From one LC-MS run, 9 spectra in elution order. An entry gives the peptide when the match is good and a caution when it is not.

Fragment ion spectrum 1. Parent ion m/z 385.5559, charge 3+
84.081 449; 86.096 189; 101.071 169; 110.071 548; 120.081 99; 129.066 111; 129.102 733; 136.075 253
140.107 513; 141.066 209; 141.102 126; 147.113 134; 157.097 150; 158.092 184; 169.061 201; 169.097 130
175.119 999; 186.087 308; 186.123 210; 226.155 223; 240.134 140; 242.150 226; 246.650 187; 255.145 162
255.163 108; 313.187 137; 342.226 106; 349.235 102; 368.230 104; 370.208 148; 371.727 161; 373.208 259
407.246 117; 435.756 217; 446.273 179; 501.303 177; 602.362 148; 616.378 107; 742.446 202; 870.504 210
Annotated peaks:
84.081,imm(K-NH3)
158.092,a2+
169.061,b2-NH3+
186.087,b2+
242.150,y4-H2O++
313.187,int. AGK[+56.0262]
370.208,int. GAGK[+56.0262]
371.727,y6++
373.208,y3+
407.246,y7++
435.756,y8++
501.303,y4+
742.446,y6+
870.504,y8+
Rank 1: ANVGAGK[+56.0262]KPKE
Match probability: 0.85
Chemical formula: C50H87N15O16
Monoisotopic mass: 1153.6455 Da
Mass error: +0.3 ppm
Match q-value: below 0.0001
Source protein: Small ribosomal subunit protein eS24 (RPS24, P62847)
Precursor neutral mass: 1153.646 Da
Order not shown by the fragments: A1-N2, G6-K7, P9-E11

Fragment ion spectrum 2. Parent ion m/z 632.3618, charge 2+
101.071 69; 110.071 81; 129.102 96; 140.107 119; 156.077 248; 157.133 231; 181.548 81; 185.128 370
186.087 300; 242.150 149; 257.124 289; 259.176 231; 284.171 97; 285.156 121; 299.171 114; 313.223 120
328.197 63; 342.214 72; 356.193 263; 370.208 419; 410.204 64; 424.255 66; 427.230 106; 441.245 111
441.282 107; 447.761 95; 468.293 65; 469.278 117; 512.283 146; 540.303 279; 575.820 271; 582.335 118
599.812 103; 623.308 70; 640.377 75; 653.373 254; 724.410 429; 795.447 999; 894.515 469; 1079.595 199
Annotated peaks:
101.071,imm(Q)
110.071,imm(H)
156.077,y1+
157.133,a2+
185.128,b2+
186.087,int. GQ
242.150,b3+
257.124,int. AGQ
284.171,y2+
285.156,int. GQV
299.171,int. NK[+56.0262]
313.223,int. K[+56.0262]K
342.214,a4+
356.193,int. AGQV
370.208,b4+
441.245,int. AANK[+56.0262]
441.282,a5+
447.761,y8++
468.293,y3+
469.278,b5+
575.820,y11++
582.335,y4+
653.373,y5+
724.410,y6+
795.447,y7+
894.515,y8+
1079.595,y10+
Rank 1: IAGQVAAANK[+56.0262]KH
Match probability: 0.85
Chemical formula: C55H94N18O16
Monoisotopic mass: 1262.7095 Da
Mass error: -0.4 ppm
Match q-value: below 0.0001
Source protein: Small ribosomal subunit protein eS19 (RPS19, P39019)
Precursor neutral mass: 1262.709 Da
Order not shown by the fragments: none

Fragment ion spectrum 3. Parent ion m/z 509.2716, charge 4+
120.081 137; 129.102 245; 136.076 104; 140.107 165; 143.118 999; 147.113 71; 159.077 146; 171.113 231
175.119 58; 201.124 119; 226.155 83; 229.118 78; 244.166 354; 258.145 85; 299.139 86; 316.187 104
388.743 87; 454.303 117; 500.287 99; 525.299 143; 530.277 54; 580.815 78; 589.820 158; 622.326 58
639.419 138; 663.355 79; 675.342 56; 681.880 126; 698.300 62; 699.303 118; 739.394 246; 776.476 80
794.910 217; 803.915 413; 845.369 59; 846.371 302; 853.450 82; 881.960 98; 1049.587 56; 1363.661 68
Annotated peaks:
129.102,y1-H2O+
143.118,a2+
147.113,y1+
159.077,int. TG
171.113,b2+
201.124,int. VE-CO
226.155,y2-H2O+
229.118,int. VE
244.166,y2+
258.145,int. TGV
388.743,y7++
454.303,y4+
525.299,y9++
580.815,y10-H2O++
589.820,y10++
639.419,y6+
681.880,y11++
739.394,y12++
776.476,y7+
794.910,y13-H2O++
803.915,y13++
853.450,y14++
881.960,y15++
1049.587,y9+
Rank 1: GITGVEDK[+56.0262]ESWHGKPLPK
Match probability: 0.90
Chemical formula: C92H144N24O28
Monoisotopic mass: 2033.0582 Da
Mass error: -0.4 ppm
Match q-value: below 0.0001
Source protein: Transketolase (TKT, P29401)
Precursor neutral mass: 2033.057 Da
Order not shown by the fragments: G1-I2, S10-W11, G13-K14, P15-L16

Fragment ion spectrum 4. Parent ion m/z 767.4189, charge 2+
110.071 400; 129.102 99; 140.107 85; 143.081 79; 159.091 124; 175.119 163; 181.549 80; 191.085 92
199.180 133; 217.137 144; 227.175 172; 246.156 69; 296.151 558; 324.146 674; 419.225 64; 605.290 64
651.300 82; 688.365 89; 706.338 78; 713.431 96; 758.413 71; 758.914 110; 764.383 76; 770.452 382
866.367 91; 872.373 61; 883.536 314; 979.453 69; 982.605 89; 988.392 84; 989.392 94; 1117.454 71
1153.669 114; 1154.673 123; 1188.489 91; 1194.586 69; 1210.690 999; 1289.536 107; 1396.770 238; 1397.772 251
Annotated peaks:
110.071,imm(H)
159.091,imm(W)
175.119,y1+
246.156,y2+
296.151,a2+
324.146,b2+
651.300,b6+
713.431,y6+
758.413,parent-H2O++
758.914,parent-H2O++ isotope
764.383,b7+
770.452,y7+
883.536,y8+
982.605,y9+
1153.669,y11+
1154.673,y11+ isotope
1210.690,y12+
1396.770,y13+
1397.772,y13+ isotope
Rank 1: HWGGNVLGPK[+56.0262]SVAR
Match probability: 0.85
Chemical formula: C69H108N22O18
Monoisotopic mass: 1532.8212 Da
Mass error: +1.3 ppm
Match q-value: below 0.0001
Source protein: Large ribosomal subunit protein eL8 (RPL7A, P62424)
Precursor neutral mass: 1532.823 Da
Order not shown by the fragments: G4-N5, P9-V12

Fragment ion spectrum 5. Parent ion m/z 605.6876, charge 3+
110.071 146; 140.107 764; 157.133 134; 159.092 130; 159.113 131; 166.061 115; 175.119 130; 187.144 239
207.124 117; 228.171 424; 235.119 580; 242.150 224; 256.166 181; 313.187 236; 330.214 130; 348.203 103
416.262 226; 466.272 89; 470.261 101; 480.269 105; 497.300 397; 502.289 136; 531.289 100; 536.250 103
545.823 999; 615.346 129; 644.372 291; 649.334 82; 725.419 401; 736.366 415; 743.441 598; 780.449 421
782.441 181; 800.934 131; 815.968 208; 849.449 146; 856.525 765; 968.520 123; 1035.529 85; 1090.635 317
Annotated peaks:
110.071,imm(H)
157.133,a1+
175.119,y1+
207.124,int. PH-CO
228.171,a2+
235.119,int. PH
242.150,int. GK[+56.0262]
256.166,b2+
313.187,b3+
348.203,int. PHL
416.262,y3+
470.261,int. GK[+56.0262]LD
480.269,b8++
531.289,y4+
545.823,y9++
644.372,y5+
725.419,b6+
743.441,y6+
780.449,y13++
815.968,y14++
856.525,y7+
1090.635,y9+
Rank 1: [+56.0262]-KAGK[+56.0262]LDPHLVLDQLR
Match probability: 0.65
Competing matches: K[+56.0262]AGK[+56.0262]LDPHLVLDQLR (prob. 0.25)
Localization is not certain.
Source protein: Myosin-9 (MYH9, P35579)
Precursor neutral mass: 1814.041 Da

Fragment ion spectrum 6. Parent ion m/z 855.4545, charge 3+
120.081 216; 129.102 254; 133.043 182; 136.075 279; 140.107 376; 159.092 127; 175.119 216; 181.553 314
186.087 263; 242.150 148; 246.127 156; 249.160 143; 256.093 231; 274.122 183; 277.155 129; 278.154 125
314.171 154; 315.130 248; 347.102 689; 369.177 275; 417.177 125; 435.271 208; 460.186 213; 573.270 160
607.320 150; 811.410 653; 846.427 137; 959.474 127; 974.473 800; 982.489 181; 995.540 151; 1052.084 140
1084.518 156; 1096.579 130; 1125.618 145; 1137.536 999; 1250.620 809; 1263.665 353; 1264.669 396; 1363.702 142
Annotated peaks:
120.081,imm(F)
129.102,y1-H2O+
136.075,imm(Y)
186.087,b2+
278.154,y2+
315.130,b3+
982.489,y8+
1263.665,y11+
1264.669,y11+ isotope
Rank 1: ANEFLEVGKK[+56.0262]QPALDVLYDVMK isolated at M+1
Match probability: 0.25
Competing matches: ANEFLEVGK[+56.0262]KQPALDVLYDVMK isolated at M+1 (prob. 0.15)
Localization is not certain.
Precursor neutral mass: 2563.342 Da (M+1 peak)

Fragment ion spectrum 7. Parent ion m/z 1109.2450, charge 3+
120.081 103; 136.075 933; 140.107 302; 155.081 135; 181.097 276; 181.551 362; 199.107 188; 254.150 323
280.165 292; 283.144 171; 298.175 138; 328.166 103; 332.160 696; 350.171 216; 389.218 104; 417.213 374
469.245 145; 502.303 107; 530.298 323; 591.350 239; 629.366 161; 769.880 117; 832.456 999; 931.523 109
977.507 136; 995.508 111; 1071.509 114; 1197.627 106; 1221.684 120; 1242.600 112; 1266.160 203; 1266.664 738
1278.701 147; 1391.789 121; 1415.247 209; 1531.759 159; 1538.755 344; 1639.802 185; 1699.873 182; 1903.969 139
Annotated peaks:
120.081,imm(F)
136.075,imm(Y)
155.081,int. PG
181.097,int. PT-H2O
199.107,int. PT
254.150,int. VPG
280.165,int. PTV-H2O
298.175,int. PTV
332.160,b3-H2O+
350.171,b3+
417.213,int. PGVY
530.298,int. PGVYI
591.350,y5+
629.366,int. PGVYIV
832.456,y8+
931.523,y9+
1197.627,y11+
1266.664,y23++
1415.247,y26++
1531.759,b28-H2O++
1903.969,y17+
Rank 1: VSYFPTVPGVYIVSTK[+57.0215]FADEHVPGSPFTVK
Match probability: 0.30
Competing matches: VSYFPTVPGVYIVSTKFAD[+57.0215]EHVPGSPFTVK (prob. 0.05)
Localization is not certain.
Precursor neutral mass: 3324.713 Da

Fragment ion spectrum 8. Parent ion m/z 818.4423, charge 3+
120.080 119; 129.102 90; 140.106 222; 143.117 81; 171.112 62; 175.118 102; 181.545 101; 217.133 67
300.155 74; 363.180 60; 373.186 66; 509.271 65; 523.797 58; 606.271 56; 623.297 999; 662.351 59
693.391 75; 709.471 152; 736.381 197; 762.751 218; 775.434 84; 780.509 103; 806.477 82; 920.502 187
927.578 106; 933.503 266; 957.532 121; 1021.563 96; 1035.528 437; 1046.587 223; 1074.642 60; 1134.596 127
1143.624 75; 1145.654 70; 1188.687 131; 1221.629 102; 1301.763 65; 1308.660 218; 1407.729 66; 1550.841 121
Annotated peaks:
120.080,imm(F)
143.117,a2+
171.112,b2+
175.118,y1+
300.155,int. DK[+56.0262]
363.180,y3+
523.797,b10++
606.271,y5-NH3+
623.297,y5+
662.351,b6+
736.381,y6+
775.434,b7+
920.502,y7+
933.503,b9+
1035.528,y8+
1046.587,b10+
1134.596,y9+
1145.654,b11+
1221.629,y10+
1308.660,y11+
1407.729,y12+
Rank 1: AVTDKFLSAIVSSVDK[+56.0262]IPYGMR
Match probability: 0.90
Chemical formula: C111H181N27O33S
Monoisotopic mass: 2452.3036 Da
Mass error: +0.6 ppm
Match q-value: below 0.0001
Source protein: Ras GTPase-activating-like protein IQGAP1 (IQGAP1, P46940)
Precursor neutral mass: 2452.305 Da
Order not shown by the fragments: A1-V2, T3-F6, S8-A9, P18-Y19, G20-M21

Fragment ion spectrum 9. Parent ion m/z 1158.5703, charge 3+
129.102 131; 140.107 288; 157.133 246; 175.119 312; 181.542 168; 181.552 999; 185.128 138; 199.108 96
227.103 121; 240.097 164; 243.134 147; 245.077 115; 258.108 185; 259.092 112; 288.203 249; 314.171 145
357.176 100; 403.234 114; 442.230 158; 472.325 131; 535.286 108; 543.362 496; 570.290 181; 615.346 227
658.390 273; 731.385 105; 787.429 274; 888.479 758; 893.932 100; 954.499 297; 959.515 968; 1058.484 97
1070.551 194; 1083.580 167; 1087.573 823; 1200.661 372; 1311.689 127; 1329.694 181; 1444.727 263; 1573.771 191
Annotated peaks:
157.133,a2+
175.119,y1+
185.128,b2+
240.097,int. EQ-H2O
243.134,int. LE
245.077,int. ED
258.108,int. EQ
259.092,int. EE
288.203,y2+
314.171,b3+
357.176,int. QVE
442.230,b4+
472.325,y3+
535.286,y9-H2O++
543.362,y4+
570.290,b5+
658.390,y5+
787.429,y6+
888.479,y7+
893.932,b15++
959.515,y8+
1058.484,b9+
1070.551,y9-NH3+
1087.573,y9+
1200.661,y10+
1311.689,y11-H2O+
1329.694,y11+
1444.727,y12+
1573.771,y13+
Rank 1: ALEQQVEEMKTQLEELEDELQATEDAK[+56.0262]LR isolated at M+1
Match probability: 0.90
Chemical formula: C146H242N38O57S
Monoisotopic mass: 3471.6927 Da
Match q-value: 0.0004
Source protein: Myosin-9 (MYH9, P35579)
Precursor neutral mass: 3472.689 Da (M+1 peak)
Order not shown by the fragments: A1-L2, V6-M9, K10-E15

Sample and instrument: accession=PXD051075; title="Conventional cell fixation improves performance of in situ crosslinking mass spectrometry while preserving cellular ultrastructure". Species in the dataset: Escherichia coli and Homo sapiens. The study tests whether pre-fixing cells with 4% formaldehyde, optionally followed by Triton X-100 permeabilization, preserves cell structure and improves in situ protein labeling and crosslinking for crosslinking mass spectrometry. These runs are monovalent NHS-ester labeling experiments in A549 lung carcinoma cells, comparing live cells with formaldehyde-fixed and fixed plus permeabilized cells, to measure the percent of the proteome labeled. Experimental condition: strain: A549; material: cells; treatment: 4% formaldehyde fixation; dose: 1 mM labeling reagent; time: 30 min labeling; medium: Ham's F-12K with 10% FBS. The enzyme used for digestion was trypsin. The peptide ions were fragmented by HCD; the mass spectrometer was Orbitrap Eclipse.